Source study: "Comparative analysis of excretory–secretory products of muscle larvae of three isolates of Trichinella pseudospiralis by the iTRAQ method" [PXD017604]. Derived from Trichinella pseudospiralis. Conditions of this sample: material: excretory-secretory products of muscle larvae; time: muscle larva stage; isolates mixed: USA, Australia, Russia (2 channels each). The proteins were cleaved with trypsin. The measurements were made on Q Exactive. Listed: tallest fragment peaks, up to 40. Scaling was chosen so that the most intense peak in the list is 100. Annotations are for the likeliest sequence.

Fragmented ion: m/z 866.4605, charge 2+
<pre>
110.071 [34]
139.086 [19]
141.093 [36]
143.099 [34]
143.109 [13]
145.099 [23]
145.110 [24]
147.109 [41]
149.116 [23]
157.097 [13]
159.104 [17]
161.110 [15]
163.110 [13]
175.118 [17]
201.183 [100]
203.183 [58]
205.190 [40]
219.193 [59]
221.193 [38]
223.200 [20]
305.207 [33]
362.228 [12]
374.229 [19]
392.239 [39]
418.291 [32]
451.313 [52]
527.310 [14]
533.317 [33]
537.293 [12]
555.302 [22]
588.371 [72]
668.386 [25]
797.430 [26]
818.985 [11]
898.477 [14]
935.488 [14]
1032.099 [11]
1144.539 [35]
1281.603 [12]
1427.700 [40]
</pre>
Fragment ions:
451.31	y1
588.37	y2
935.49	y5
392.24	b1
555.30	b2
668.39	b3
797.43	b4
898.48	b5
1144.54	b7
1281.60	b8
537.29	b2-H2O
527.31	a2
110.07	immonium H
305.21	intact tag
Candidate sequences: {"[iTRAQ8plex]-SYLETMN[Deamidated]HK[iTRAQ8plex]": "98%"}
PTMs: an iTRAQ 8-plex tag on the N-terminus, deamidation on N7 and an iTRAQ 8-plex tag on K9
Precursor mass error: -3.4 ppm
Bond coverage: 7 of 8
Observed mass: 1730.906 Da
Stretches of unproven order: M6-N7